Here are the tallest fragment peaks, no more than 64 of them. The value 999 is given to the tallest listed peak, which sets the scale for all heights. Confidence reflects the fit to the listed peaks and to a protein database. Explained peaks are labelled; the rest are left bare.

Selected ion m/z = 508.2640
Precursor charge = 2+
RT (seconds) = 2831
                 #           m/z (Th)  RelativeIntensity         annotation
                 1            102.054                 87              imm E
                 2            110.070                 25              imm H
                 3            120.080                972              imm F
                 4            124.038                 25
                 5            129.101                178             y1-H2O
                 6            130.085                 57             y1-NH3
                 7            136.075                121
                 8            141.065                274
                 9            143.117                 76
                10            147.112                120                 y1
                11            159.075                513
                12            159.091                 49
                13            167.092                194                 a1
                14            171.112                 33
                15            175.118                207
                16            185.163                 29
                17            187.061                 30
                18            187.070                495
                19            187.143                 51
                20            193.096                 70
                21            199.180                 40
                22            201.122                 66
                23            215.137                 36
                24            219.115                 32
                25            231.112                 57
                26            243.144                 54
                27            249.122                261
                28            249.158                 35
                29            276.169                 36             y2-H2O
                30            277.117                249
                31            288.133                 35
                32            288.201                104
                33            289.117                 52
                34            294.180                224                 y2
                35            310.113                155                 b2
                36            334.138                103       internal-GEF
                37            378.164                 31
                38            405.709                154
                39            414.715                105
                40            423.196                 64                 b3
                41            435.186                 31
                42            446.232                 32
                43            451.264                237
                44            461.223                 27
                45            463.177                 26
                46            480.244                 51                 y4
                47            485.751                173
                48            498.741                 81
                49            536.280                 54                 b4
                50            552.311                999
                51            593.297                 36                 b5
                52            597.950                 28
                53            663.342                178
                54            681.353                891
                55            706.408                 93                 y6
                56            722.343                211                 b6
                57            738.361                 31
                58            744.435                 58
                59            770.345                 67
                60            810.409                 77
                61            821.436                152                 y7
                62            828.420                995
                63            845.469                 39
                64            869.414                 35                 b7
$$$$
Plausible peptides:
1. H[+57.0215]DIIGEFK [55%]
2. [+57.0215]-HDIIGEFK [35%]
From protein: Synaptotagmin-1 (SYT1, P21579) | Species: Homo sapiens | Observed mass: 1014.513 Da

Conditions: Sampled organism(s): Homo sapiens. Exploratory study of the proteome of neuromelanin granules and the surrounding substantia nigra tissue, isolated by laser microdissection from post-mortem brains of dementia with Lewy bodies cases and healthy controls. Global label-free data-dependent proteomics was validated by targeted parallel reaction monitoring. Enzyme used for proteolysis: trypsin. Which instrument and fragmentation? Orbitrap Fusion Lumos and HCD.